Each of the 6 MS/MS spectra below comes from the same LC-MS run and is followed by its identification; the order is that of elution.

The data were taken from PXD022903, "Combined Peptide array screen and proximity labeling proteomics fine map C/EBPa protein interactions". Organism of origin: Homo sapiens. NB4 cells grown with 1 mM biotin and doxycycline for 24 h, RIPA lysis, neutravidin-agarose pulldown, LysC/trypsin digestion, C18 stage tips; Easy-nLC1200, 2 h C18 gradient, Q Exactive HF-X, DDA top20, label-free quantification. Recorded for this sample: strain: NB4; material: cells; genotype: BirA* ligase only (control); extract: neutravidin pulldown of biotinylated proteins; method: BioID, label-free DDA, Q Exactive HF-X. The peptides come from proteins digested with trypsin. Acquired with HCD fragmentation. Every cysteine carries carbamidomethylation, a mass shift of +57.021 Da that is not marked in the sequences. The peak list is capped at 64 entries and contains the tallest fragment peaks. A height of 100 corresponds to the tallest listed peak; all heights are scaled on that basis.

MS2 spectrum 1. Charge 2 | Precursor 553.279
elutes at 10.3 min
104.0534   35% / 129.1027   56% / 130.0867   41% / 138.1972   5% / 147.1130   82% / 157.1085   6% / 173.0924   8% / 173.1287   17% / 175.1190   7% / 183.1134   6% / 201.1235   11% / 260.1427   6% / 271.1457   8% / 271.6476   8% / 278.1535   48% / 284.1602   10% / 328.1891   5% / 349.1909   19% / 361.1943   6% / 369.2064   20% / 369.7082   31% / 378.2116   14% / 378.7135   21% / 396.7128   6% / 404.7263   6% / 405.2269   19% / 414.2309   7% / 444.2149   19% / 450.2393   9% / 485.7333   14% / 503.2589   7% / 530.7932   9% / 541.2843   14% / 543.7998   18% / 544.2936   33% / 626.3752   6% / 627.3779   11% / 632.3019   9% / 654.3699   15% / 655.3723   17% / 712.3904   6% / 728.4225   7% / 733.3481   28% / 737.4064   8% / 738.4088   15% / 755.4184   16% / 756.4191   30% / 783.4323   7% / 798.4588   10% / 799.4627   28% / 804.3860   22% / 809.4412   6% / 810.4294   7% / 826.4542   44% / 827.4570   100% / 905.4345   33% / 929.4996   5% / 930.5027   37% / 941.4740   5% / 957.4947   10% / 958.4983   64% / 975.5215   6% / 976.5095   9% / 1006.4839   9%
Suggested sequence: VTTATEQAER (0.90)
Protein match: Protein numb homolog (NUMB, P49757) | Position in protein: 197-206
Peaks accounted for:
104.0534   35% "?" / 129.1027   56% "?" / 130.0867   41% "?" / 138.1972   5% "?" / 147.1130   82% "?" / 157.1085   6% "y1-H2O" / 173.0924   8% "?" / 173.1287   17% "a2" / 175.1190   7% "y1" / 183.1134   6% "b2-H2O" / 201.1235   11% "b2" / 260.1427   6% "?" / 271.1457   8% "?" / 271.6476   8% "?" / 278.1535   48% "?" / 284.1602   10% "b3-H2O" / 328.1891   5% "?" / 349.1909   19% "?" / 361.1943   6% "?" / 369.2064   20% "?" / 369.7082   31% "?" / 378.2116   14% "?" / 378.7135   21% "?" / 396.7128   6% "?" / 404.7263   6% "?" / 405.2269   19% "?" / 414.2309   7% "?" / 444.2149   19% "y8-H2O²⁺" / 450.2393   9% "?" / 485.7333   14% "?" / 503.2589   7% "y4" / 530.7932   9% "?" / 541.2843   14% "?" / 543.7998   18% "?" / 544.2936   33% "?" / 626.3752   6% "?" / 627.3779   11% "?" / 632.3019   9% "y5" / 654.3699   15% "?" / 655.3723   17% "?" / 712.3904   6% "?" / 728.4225   7% "?" / 733.3481   28% "y6" / 737.4064   8% "?" / 738.4088   15% "?" / 755.4184   16% "?" / 756.4191   30% "?" / 783.4323   7% "?" / 798.4588   10% "?" / 799.4627   28% "?" / 804.3860   22% "y7" / 809.4412   6% "?" / 810.4294   7% "?" / 826.4542   44% "?" / 827.4570   100% "?" / 905.4345   33% "y8" / 929.4996   5% "?" / 930.5027   37% "?" / 941.4740   5% "?" / 957.4947   10% "?" / 958.4983   64% "?" / 975.5215   6% "?" / 976.5095   9% "?" / 1006.4839   9% "y9"
Probable second peptide in the scan: RQQQLTAMK (2+, m/z 552.30): y1 147.1130, y2 278.1535, y3 349.1909, y4 450.2393, b4 541.2843, b5 654.3699, b6 755.4184, b7 826.4542, b8 957.4947

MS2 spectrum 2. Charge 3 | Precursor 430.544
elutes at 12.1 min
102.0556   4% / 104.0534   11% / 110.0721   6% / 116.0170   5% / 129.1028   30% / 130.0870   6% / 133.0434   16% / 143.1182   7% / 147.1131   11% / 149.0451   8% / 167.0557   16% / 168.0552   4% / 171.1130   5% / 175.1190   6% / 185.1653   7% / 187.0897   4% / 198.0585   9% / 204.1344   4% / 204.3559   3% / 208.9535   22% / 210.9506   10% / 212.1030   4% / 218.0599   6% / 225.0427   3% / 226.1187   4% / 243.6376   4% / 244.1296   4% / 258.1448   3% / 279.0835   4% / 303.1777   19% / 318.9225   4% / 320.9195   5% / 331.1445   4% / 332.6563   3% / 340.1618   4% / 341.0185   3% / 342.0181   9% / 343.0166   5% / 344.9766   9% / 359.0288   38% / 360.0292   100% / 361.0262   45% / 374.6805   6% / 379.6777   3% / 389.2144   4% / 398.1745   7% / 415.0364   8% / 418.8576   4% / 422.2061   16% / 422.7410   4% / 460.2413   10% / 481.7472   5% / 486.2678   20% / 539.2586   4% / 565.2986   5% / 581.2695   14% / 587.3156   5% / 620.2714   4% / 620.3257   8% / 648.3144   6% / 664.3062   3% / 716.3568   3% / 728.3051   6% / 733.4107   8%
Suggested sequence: CGLDKETPNQK (0.90)
Protein match: Deubiquitinase MYSM1 (MYSM1, Q5VVJ2) | Position in protein: 169-179
Peaks accounted for:
102.0556   4% "E immonium" / 104.0534   11% "?" / 110.0721   6% "?" / 116.0170   5% "?" / 129.1028   30% "y1-H2O" / 130.0870   6% "y1-NH3" / 133.0434   16% "a1" / 143.1182   7% "?" / 147.1131   11% "y1" / 149.0451   8% "?" / 167.0557   16% "?" / 168.0552   4% "?" / 171.1130   5% "?" / 175.1190   6% "?" / 185.1653   7% "?" / 187.0897   4% "?" / 198.0585   9% "?" / 204.1344   4% "?" / 204.3559   3% "?" / 208.9535   22% "?" / 210.9506   10% "?" / 212.1030   4% "?" / 218.0599   6% "b2" / 225.0427   3% "?" / 226.1187   4% "?" / 243.6376   4% "y4²⁺" / 244.1296   4% "?" / 258.1448   3% "y2-NH3" / 279.0835   4% "?" / 303.1777   19% "?" / 318.9225   4% "?" / 320.9195   5% "?" / 331.1445   4% "b3" / 332.6563   3% "?" / 340.1618   4% "?" / 341.0185   3% "?" / 342.0181   9% "?" / 343.0166   5% "?" / 344.9766   9% "?" / 359.0288   38% "?" / 360.0292   100% "?" / 361.0262   45% "?" / 374.6805   6% "?" / 379.6777   3% "?" / 389.2144   4% "y3" / 398.1745   7% "?" / 415.0364   8% "?" / 418.8576   4% "?" / 422.2061   16% "?" / 422.7410   4% "?" / 460.2413   10% "?" / 481.7472   5% "?" / 486.2678   20% "y4" / 539.2586   4% "?" / 565.2986   5% "y10²⁺" / 581.2695   14% "?" / 587.3156   5% "y5" / 620.2714   4% "?" / 620.3257   8% "?" / 648.3144   6% "?" / 664.3062   3% "?" / 716.3568   3% "y6" / 728.3051   6% "?" / 733.4107   8% "?"

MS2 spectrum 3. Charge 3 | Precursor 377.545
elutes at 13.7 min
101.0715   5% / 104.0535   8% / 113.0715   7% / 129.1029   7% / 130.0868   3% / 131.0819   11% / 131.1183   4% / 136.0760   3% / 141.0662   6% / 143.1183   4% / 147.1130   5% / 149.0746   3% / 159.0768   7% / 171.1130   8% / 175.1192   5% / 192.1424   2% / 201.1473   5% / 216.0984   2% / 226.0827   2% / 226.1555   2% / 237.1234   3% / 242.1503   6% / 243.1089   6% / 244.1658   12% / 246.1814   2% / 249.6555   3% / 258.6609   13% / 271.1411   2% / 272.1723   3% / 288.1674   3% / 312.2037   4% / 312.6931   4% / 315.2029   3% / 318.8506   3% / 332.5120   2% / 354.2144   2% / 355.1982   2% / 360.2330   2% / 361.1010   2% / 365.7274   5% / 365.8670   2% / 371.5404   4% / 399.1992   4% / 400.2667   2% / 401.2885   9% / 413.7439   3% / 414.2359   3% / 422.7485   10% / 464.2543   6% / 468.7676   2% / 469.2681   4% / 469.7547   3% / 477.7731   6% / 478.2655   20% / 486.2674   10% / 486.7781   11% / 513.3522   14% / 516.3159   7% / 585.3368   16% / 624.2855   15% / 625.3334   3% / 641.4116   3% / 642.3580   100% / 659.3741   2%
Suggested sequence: NAGTSALEVLR (0.90)
Protein match: Voltage-dependent R-type calcium channel subunit alpha-1E (CACNA1E, Q15878) | Position in protein: 401-411
Peaks accounted for:
101.0715   5% "?" / 104.0535   8% "?" / 113.0715   7% "?" / 129.1029   7% "?" / 130.0868   3% "?" / 131.0819   11% "?" / 131.1183   4% "?" / 136.0760   3% "?" / 141.0662   6% "?" / 143.1183   4% "?" / 147.1130   5% "?" / 149.0746   3% "?" / 159.0768   7% "?" / 171.1130   8% "?" / 175.1192   5% "y1" / 192.1424   2% "?" / 201.1473   5% "?" / 216.0984   2% "?" / 226.0827   2% "b3-NH3" / 226.1555   2% "?" / 237.1234   3% "?" / 242.1503   6% "?" / 243.1089   6% "b3" / 244.1658   12% "?" / 246.1814   2% "?" / 249.6555   3% "y4-H2O²⁺" / 258.6609   13% "y4²⁺" / 271.1411   2% "?" / 272.1723   3% "?" / 288.1674   3% "?" / 312.2037   4% "?" / 312.6931   4% "?" / 315.2029   3% "y5²⁺" / 318.8506   3% "?" / 332.5120   2% "?" / 354.2144   2% "?" / 355.1982   2% "?" / 360.2330   2% "?" / 361.1010   2% "?" / 365.7274   5% "?" / 365.8670   2% "?" / 371.5404   4% "precursor-H2O³⁺" / 399.1992   4% "?" / 400.2667   2% "?" / 401.2885   9% "?" / 413.7439   3% "?" / 414.2359   3% "?" / 422.7485   10% "?" / 464.2543   6% "?" / 468.7676   2% "?" / 469.2681   4% "?" / 469.7547   3% "?" / 477.7731   6% "?" / 478.2655   20% "?" / 486.2674   10% "?" / 486.7781   11% "?" / 513.3522   14% "?" / 516.3159   7% "y4" / 585.3368   16% "?" / 624.2855   15% "?" / 625.3334   3% "?" / 641.4116   3% "?" / 642.3580   100% "?" / 659.3741   2% "?"

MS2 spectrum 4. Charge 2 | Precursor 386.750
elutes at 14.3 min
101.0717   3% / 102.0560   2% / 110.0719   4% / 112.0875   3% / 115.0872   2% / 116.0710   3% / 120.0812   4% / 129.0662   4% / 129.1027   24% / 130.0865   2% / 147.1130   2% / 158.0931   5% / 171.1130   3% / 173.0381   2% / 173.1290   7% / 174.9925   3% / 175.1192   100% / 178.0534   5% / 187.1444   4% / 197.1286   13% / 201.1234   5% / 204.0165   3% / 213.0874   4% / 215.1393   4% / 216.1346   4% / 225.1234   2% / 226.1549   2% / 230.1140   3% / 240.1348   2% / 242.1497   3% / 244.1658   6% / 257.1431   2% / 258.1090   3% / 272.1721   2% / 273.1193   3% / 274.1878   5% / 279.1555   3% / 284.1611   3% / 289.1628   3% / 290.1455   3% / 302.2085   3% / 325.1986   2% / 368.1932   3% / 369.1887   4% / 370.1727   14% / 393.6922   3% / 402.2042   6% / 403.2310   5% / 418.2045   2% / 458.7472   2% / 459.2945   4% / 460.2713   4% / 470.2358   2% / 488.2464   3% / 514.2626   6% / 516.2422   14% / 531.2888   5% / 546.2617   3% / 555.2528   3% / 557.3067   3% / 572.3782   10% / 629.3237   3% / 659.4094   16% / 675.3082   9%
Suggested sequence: LSLSKPK (0.90)
Protein match: RecQ-like DNA helicase BLM (BLM, P54132) | Position in protein: 25-31
Peaks accounted for:
101.0717   3% "?" / 102.0560   2% "?" / 110.0719   4% "?" / 112.0875   3% "?" / 115.0872   2% "?" / 116.0710   3% "?" / 120.0812   4% "?" / 129.0662   4% "?" / 129.1027   24% "y1-H2O" / 130.0865   2% "y1-NH3" / 147.1130   2% "y1" / 158.0931   5% "?" / 171.1130   3% "?" / 173.0381   2% "?" / 173.1290   7% "a2" / 174.9925   3% "?" / 175.1192   100% "?" / 178.0534   5% "?" / 187.1444   4% "?" / 197.1286   13% "?" / 201.1234   5% "b2" / 204.0165   3% "?" / 213.0874   4% "?" / 215.1393   4% "?" / 216.1346   4% "?" / 225.1234   2% "?" / 226.1549   2% "y2-H2O" / 230.1140   3% "?" / 240.1348   2% "?" / 242.1497   3% "?" / 244.1658   6% "y2" / 257.1431   2% "?" / 258.1090   3% "?" / 272.1721   2% "?" / 273.1193   3% "?" / 274.1878   5% "?" / 279.1555   3% "?" / 284.1611   3% "?" / 289.1628   3% "?" / 290.1455   3% "?" / 302.2085   3% "?" / 325.1986   2% "?" / 368.1932   3% "?" / 369.1887   4% "?" / 370.1727   14% "?" / 393.6922   3% "?" / 402.2042   6% "?" / 403.2310   5% "?" / 418.2045   2% "?" / 458.7472   2% "?" / 459.2945   4% "y4" / 460.2713   4% "?" / 470.2358   2% "?" / 488.2464   3% "?" / 514.2626   6% "?" / 516.2422   14% "?" / 531.2888   5% "?" / 546.2617   3% "?" / 555.2528   3% "?" / 557.3067   3% "?" / 572.3782   10% "y5" / 629.3237   3% "?" / 659.4094   16% "y6" / 675.3082   9% "?"

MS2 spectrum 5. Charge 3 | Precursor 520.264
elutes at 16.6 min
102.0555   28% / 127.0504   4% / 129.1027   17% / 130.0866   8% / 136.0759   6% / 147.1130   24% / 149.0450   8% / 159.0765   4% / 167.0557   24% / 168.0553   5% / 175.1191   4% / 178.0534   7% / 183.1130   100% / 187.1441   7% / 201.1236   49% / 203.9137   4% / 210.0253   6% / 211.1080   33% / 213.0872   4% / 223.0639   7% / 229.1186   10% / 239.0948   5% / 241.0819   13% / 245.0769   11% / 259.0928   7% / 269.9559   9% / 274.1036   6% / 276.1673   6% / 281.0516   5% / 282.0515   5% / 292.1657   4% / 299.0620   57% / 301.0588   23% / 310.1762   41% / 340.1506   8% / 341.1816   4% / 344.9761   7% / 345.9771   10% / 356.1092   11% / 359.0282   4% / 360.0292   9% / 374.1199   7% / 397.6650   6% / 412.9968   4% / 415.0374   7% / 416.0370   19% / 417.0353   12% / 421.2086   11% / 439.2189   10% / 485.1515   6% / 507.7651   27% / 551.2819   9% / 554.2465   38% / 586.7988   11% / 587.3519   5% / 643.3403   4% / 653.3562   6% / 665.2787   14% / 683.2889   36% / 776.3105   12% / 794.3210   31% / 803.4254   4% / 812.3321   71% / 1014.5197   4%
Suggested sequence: GDTLASPNSETGPGKK (0.90)
Protein match: Rho GTPase-activating protein 25 (ARHGAP25, P42331) | Position in protein: 528-543
Peaks accounted for:
102.0555   28% "E immonium" / 127.0504   4% "?" / 129.1027   17% "y1-H2O" / 130.0866   8% "y1-NH3" / 136.0759   6% "?" / 147.1130   24% "y1" / 149.0450   8% "?" / 159.0765   4% "?" / 167.0557   24% "?" / 168.0553   5% "?" / 175.1191   4% "?" / 178.0534   7% "?" / 183.1130   100% "?" / 187.1441   7% "?" / 201.1236   49% "?" / 203.9137   4% "?" / 210.0253   6% "?" / 211.1080   33% "?" / 213.0872   4% "?" / 223.0639   7% "?" / 229.1186   10% "?" / 239.0948   5% "?" / 241.0819   13% "?" / 245.0769   11% "?" / 259.0928   7% "?" / 269.9559   9% "?" / 274.1036   6% "b3" / 276.1673   6% "?" / 281.0516   5% "?" / 282.0515   5% "?" / 292.1657   4% "?" / 299.0620   57% "?" / 301.0588   23% "?" / 310.1762   41% "?" / 340.1506   8% "?" / 341.1816   4% "?" / 344.9761   7% "?" / 345.9771   10% "?" / 356.1092   11% "?" / 359.0282   4% "?" / 360.0292   9% "?" / 374.1199   7% "?" / 397.6650   6% "?" / 412.9968   4% "?" / 415.0374   7% "?" / 416.0370   19% "?" / 417.0353   12% "?" / 421.2086   11% "?" / 439.2189   10% "?" / 485.1515   6% "?" / 507.7651   27% "y10²⁺" / 551.2819   9% "y11²⁺" / 554.2465   38% "?" / 586.7988   11% "y12²⁺" / 587.3519   5% "y6" / 643.3403   4% "y13²⁺" / 653.3562   6% "?" / 665.2787   14% "?" / 683.2889   36% "?" / 776.3105   12% "?" / 794.3210   31% "?" / 803.4254   4% "y8" / 812.3321   71% "?" / 1014.5197   4% "y10"
Probable second peptide in the scan: EVEEDEYK (2+, m/z 520.73): b2 229.1186, y2 310.1762, y3 439.2189, y4 554.2465, y5 683.2889, y6 812.3321

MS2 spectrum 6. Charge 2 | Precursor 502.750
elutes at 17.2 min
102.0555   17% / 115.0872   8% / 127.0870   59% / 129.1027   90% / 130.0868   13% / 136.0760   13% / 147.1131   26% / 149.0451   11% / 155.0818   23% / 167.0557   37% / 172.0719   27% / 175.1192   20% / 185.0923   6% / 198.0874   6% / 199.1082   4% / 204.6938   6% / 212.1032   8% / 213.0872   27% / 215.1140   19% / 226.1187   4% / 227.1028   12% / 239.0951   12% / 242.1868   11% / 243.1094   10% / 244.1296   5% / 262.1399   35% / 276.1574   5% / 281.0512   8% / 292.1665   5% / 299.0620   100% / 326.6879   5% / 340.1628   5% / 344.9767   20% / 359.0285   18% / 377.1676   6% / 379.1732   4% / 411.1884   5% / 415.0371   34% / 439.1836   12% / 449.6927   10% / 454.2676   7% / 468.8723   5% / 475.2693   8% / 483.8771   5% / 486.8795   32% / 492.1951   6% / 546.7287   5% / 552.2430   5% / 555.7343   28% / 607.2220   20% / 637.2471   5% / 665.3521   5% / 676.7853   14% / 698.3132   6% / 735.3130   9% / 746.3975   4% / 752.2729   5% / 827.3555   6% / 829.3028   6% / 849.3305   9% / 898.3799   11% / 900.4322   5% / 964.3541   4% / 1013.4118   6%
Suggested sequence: NGSEELVEK (0.85); or something else (0.15)
Protein match: Integrin-linked kinase-associated serine/threonine phosphatase 2C (ILKAP, Q9H0C8) | Position in protein: 87-95
Peaks accounted for:
102.0555   17% "E immonium" / 115.0872   8% "?" / 127.0870   59% "?" / 129.1027   90% "y1-H2O" / 130.0868   13% "y1-NH3" / 136.0760   13% "?" / 147.1131   26% "y1" / 149.0451   11% "?" / 155.0818   23% "?" / 167.0557   37% "?" / 172.0719   27% "b2" / 175.1192   20% "?" / 185.0923   6% "?" / 198.0874   6% "?" / 199.1082   4% "?" / 204.6938   6% "?" / 212.1032   8% "?" / 213.0872   27% "?" / 215.1140   19% "?" / 226.1187   4% "?" / 227.1028   12% "?" / 239.0951   12% "?" / 242.1868   11% "?" / 243.1094   10% "?" / 244.1296   5% "?" / 262.1399   35% "?" / 276.1574   5% "y2" / 281.0512   8% "?" / 292.1665   5% "?" / 299.0620   100% "?" / 326.6879   5% "?" / 340.1628   5% "?" / 344.9767   20% "?" / 359.0285   18% "?" / 377.1676   6% "?" / 379.1732   4% "?" / 411.1884   5% "?" / 415.0371   34% "?" / 439.1836   12% "?" / 449.6927   10% "?" / 454.2676   7% "?" / 468.8723   5% "?" / 475.2693   8% "?" / 483.8771   5% "?" / 486.8795   32% "?" / 492.1951   6% "?" / 546.7287   5% "?" / 552.2430   5% "?" / 555.7343   28% "?" / 607.2220   20% "?" / 637.2471   5% "?" / 665.3521   5% "?" / 676.7853   14% "?" / 698.3132   6% "?" / 735.3130   9% "?" / 746.3975   4% "y6" / 752.2729   5% "?" / 827.3555   6% "?" / 829.3028   6% "?" / 849.3305   9% "?" / 898.3799   11% "?" / 900.4322   5% "?" / 964.3541   4% "?" / 1013.4118   6% "?"